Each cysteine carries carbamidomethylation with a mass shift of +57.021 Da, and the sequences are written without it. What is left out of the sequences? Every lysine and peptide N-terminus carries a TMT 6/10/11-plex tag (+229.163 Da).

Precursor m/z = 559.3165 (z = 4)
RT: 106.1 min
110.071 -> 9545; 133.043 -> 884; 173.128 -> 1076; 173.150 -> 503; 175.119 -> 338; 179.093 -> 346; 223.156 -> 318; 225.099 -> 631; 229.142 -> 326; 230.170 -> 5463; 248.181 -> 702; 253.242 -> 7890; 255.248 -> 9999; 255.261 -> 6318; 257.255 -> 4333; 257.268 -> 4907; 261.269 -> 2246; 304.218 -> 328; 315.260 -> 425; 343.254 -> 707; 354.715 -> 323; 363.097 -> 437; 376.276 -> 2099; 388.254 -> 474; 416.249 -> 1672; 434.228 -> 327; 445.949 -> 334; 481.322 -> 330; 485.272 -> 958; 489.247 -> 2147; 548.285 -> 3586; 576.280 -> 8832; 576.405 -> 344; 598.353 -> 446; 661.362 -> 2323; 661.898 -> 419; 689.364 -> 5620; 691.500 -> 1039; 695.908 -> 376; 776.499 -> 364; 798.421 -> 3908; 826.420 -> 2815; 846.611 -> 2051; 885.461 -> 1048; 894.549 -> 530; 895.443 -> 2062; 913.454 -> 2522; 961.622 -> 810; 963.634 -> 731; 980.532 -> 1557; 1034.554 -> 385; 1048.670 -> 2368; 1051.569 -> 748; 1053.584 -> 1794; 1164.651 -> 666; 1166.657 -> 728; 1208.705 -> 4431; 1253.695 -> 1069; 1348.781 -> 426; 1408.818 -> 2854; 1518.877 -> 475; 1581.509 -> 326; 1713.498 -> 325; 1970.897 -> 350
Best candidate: WCLHSICSDLKK
Probability correct: 0.99
Formula: C91[13C]12H167N22[15N]3O25S2
Precursor error: +2.2 ppm
Matched intensity: 53%
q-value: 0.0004
Species: Cyprinodon variegatus
Neutral mass: 2233.237 Da
Order taken from the database: L10-K11
Fragment ions: 376.28 is y1; 846.61 is y3; 481.32 is y4²⁺; 1048.67 is y5; 1208.71 is y6; 1408.82 is y8; 416.25 is b1; 576.28 is b2; 689.36 is b3; 826.42 is b4; 913.45 is b5; 695.91 is y8-H2O²⁺; 895.44 is b5-H2O; 388.25 is a1; 548.29 is a2; 661.36 is a3; 798.42 is a4; 885.46 is a5; 225.10 is internal HS; 363.10 is internal CSD; 110.07 is immonium H; 133.04 is immonium C(cam); 230.17 is cleaved tag

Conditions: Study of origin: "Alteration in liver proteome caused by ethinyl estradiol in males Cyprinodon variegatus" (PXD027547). The sample was prepared from Cyprinodon variegatus. Sample conditions: run type: fraction series; material: liver; sex: male; TMT mix: 5 ethinyl estradiol 100 ng/L pools and 5 solvent control (DMSO) pools; time: 7 days exposure. Digestion of the proteins employed trypsin. The instrument used was LTQ Orbitrap Elite.